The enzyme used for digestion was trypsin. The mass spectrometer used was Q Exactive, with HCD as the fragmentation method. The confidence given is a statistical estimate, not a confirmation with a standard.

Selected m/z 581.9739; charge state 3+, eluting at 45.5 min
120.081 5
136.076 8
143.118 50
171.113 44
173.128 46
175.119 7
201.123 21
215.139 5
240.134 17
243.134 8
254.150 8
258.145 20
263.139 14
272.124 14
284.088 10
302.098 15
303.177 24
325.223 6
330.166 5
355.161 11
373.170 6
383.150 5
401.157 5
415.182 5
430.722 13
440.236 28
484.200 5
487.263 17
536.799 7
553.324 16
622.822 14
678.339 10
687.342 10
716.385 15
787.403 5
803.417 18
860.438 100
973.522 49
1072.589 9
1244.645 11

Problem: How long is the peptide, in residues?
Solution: Length: 17 residues.

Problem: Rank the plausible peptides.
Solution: VASLEGDVLGSYLHGAR (99%)

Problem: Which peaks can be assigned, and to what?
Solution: 860.438 [y_8+] | 143.118 [a_2+] | 973.522 [y_9+] | 173.128 [internal SL-CO] | 171.113 [b_2+] | 440.236 [y_4+] | 303.177 [y_3+] | 201.123 [internal SL] | 258.145 [b_3+] | 803.417 [y_7+] | 487.263 [y_9++] | 240.134 [b_3-H2O+] | 553.324 [y_5+] | 302.098 [internal EGD] | 716.385 [y_6+] | 622.822 [y_12++] | 272.124 [internal GDV] | 430.722 [y_8++] | 1244.645 [y_12+] | 687.342 [y_13++] | 678.339 [y_13-H2O++] | 284.088 [internal EGD-H2O] | 1072.589 [y_10+] | 136.076 [imm Y] | 243.134 [internal LE] | 536.799 [y_10++] | 175.119 [y_1+] | 330.166 [internal SLE] | 787.403 [y_15++] | 215.139 [internal LE-CO] | 415.182 [internal LEGD]

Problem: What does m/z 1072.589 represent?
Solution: It is y_10+ at m/z 1072.589: the last 10 residues (VLGSYLHGAR), charge 1+.

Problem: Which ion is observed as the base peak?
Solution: m/z: 860.438 | Ion: y_8+ | Description: the last 8 residues (GSYLHGAR), charge 1+

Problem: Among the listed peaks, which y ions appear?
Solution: y1, y3, y4, y5, y6, y7, y8, y9, y10, y12, y13 and y15.